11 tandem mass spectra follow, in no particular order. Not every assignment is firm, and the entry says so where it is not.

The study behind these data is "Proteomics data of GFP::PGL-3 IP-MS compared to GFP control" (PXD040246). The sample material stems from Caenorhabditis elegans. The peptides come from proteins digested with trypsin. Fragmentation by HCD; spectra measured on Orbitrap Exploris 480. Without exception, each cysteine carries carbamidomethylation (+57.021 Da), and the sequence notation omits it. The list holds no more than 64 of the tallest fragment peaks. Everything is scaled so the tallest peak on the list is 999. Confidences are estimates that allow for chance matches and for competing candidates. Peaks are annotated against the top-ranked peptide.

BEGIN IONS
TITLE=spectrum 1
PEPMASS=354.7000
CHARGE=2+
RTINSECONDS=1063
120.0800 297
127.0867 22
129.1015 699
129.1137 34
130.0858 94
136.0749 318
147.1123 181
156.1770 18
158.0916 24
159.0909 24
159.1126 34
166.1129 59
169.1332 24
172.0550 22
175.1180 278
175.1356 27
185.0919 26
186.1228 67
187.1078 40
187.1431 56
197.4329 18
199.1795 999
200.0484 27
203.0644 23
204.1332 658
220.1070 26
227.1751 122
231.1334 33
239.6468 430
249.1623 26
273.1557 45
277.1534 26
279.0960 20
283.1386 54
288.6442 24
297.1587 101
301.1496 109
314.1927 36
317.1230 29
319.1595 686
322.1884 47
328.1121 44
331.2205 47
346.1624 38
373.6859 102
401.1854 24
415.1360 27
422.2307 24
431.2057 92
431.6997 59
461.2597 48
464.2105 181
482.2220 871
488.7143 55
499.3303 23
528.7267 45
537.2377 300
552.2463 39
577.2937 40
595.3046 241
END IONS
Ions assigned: none made
Best candidate: none found
Observed mass: 707.385 Da

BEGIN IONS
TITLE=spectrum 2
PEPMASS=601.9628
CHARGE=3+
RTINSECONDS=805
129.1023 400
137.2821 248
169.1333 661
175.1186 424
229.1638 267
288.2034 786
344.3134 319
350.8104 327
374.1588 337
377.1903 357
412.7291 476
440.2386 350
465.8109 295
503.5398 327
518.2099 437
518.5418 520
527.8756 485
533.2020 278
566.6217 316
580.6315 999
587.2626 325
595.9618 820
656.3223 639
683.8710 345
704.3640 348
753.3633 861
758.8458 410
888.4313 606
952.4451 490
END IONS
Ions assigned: 580.6315: p-CH4SO 3+; 595.9618: p-H2O 3+; 288.2034: y2; 656.3223: b6; 952.4451: y8; 175.1186: y1; 758.8458: b14 2+; 377.1903: b7 2+; 704.3640: y6; 374.1588: b3
Best candidate: GCRPGKPVTM[Oxidation]SEAEIR 70%
Observed mass: 1802.867 Da

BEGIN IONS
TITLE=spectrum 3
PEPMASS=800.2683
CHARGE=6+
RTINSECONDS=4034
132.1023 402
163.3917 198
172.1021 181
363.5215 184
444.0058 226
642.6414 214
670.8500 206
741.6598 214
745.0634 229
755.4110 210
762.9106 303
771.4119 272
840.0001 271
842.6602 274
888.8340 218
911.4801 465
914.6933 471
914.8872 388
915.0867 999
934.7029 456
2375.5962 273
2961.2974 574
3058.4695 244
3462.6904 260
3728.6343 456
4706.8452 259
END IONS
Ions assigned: none made
Best candidate: no peptide assigned
Observed mass: 4795.566 Da

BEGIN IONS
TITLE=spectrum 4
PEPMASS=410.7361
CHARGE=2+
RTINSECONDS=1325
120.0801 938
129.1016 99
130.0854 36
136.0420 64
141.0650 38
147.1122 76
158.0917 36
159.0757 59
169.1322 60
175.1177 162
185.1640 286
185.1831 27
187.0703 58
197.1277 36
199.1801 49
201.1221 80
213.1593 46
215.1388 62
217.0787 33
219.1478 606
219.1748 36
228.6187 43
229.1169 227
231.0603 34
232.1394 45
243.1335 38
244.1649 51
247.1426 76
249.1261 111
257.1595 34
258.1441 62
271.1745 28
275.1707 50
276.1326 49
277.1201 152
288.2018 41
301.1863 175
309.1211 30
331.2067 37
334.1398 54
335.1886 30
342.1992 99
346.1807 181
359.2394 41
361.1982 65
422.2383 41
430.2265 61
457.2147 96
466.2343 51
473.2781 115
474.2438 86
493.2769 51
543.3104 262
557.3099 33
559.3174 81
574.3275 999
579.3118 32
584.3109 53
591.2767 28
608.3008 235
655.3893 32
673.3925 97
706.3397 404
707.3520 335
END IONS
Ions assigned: 574.3275: y5; 120.0801: imm(F); 219.1478: a2; 175.1177: y1; 473.2781: y4; 673.3925: y6; 201.1221: int. VT; 247.1426: b2; 258.1441: int. VTG; 159.0757: int. TG; 288.2018: y2; 141.0650: int. TG-H2O; 158.0917: y1-NH3; 655.3893: y6-H2O; 271.1745: y2-NH3
Best candidate: FVTGQLR 85%
Molecular formula: C37H61N11O10
Observed mass: 819.458 Da

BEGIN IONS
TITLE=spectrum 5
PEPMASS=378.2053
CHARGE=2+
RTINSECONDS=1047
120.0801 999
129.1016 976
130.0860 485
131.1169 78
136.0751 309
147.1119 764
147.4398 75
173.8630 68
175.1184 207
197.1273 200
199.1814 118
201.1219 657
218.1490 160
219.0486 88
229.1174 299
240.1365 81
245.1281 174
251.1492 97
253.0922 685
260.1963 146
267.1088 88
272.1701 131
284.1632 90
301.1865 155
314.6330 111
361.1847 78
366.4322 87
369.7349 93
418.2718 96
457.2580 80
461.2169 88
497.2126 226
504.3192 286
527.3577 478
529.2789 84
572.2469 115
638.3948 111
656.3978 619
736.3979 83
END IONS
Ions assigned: none made
Best candidate: not identified
Observed mass: 754.396 Da

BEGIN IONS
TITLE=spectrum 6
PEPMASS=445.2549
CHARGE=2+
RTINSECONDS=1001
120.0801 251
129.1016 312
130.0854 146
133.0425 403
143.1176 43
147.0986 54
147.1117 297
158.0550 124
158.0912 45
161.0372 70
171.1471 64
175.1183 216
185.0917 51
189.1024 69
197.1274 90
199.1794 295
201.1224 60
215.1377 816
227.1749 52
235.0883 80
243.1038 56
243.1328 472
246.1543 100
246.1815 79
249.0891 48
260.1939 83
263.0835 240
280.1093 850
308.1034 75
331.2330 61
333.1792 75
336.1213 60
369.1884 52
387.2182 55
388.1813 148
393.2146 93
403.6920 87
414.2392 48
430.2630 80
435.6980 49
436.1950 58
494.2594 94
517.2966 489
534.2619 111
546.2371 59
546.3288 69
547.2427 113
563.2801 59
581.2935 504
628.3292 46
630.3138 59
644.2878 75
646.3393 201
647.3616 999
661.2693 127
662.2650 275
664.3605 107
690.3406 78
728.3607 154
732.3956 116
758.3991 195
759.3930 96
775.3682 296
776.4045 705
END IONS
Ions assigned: 647.3616: y6; 215.1377: a2; 776.4045: y7; 243.1328: b2; 129.1016: y1-H2O; 147.1117: y1; 758.3991: y7-H2O; 388.1813: int. TTNA; 130.0854: y1-NH3; 759.3930: y7-NH3; 260.1939: y2; 546.3288: y5; 331.2330: y3; 630.3138: b6
Best candidate: IETTNALK 85%
Molecular formula: C38H68N10O14
Protein: HECT-type E3 ubiquitin transferase (eel-1, U4PBY0)
Protein positions: 2145-2152
Organism: Caenorhabditis elegans
Observed mass: 888.495 Da

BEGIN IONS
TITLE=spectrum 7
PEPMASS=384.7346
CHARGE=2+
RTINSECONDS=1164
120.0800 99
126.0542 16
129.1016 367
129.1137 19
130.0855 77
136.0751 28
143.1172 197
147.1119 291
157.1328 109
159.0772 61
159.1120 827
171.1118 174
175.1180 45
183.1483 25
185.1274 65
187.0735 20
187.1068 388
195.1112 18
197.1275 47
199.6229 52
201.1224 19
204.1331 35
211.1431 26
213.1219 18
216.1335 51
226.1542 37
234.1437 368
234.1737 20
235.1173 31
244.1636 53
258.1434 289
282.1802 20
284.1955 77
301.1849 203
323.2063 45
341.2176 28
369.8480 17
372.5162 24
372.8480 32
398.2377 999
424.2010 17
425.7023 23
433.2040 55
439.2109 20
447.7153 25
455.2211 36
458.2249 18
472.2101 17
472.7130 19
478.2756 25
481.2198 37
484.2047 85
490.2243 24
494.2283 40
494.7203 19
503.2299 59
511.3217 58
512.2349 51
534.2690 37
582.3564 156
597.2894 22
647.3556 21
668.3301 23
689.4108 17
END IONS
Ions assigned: none made
Best candidate: no reliable match
Observed mass: 767.455 Da

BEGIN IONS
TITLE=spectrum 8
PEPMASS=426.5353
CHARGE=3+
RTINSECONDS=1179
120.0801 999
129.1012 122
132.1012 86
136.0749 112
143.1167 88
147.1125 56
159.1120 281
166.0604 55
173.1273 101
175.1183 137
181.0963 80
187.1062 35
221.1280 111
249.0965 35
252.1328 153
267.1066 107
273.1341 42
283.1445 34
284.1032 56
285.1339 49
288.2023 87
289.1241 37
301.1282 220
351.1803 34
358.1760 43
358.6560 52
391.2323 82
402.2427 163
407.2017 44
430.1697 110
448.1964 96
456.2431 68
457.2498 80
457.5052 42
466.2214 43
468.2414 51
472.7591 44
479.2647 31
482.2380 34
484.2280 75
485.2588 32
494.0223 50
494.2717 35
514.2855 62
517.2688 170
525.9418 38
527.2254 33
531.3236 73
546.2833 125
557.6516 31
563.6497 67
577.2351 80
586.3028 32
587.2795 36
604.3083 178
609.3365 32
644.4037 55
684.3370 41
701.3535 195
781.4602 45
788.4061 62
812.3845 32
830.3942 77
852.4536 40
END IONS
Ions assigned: 701.3535: y7; 604.3083: y6; 517.2688: y5; 175.1183: y1; 577.2351: b5; 684.3370: y7-NH3; 289.1241: b5 2+; 587.2795: y6-NH3; 351.1803: y7 2+
Best candidate: MRSDSPSPSASR 60%
Observed mass: 1276.584 Da

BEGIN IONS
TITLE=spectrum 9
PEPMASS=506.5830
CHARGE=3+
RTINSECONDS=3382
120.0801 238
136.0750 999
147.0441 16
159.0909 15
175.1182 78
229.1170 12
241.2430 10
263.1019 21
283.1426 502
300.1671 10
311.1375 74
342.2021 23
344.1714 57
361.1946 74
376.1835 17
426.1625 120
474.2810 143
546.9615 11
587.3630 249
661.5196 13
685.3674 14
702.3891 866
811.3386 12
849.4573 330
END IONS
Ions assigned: none made
Best candidate: no confident match
Observed mass: 1516.727 Da

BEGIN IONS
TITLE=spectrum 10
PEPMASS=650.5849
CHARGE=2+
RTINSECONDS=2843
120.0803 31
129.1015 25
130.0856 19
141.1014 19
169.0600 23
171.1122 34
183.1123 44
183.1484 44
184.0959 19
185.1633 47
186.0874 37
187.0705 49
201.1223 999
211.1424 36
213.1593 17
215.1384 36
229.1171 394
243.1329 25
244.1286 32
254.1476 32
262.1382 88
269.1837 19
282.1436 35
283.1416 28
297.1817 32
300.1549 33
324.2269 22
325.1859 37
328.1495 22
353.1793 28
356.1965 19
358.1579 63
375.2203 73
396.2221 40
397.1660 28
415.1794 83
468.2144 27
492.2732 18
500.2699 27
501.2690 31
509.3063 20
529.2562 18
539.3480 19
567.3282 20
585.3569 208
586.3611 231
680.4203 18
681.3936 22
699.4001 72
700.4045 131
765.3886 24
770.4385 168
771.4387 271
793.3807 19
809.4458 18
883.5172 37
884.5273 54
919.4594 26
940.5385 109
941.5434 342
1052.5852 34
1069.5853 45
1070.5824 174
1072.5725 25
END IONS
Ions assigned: none made
Best candidate: no reliable match
Observed mass: 1299.155 Da

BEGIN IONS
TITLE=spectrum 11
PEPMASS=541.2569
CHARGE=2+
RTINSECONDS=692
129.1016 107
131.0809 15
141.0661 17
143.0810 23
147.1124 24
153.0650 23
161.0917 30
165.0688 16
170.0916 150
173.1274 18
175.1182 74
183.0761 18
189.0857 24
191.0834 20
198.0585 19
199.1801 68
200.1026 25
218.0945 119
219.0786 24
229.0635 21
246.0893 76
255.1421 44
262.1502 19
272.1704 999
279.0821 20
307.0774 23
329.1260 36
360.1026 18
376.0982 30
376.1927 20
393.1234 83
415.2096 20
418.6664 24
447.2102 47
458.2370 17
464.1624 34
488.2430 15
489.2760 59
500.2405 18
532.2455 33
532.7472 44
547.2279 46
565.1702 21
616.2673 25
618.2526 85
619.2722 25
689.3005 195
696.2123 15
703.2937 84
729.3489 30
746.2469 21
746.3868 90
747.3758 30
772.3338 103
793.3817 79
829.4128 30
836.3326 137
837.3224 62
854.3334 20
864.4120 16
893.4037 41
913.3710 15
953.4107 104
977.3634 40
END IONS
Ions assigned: 272.1704: y2; 953.4107: y8; 793.3817: y7; 175.1182: y1; 532.7472: p-NH3 2+; 255.1421: y2-NH3; 329.1260: b3-NH3; 532.2455: p-H2O 2+; 488.2430: y4
Best candidate: KCGTFSEPR 90%
Molecular formula: C45H72N14O15S
Protein: Serine/threonine-protein kinase akt-1 (akt-1, Q17941)
Protein positions: 284-292
Organism: Caenorhabditis elegans
Observed mass: 1080.499 Da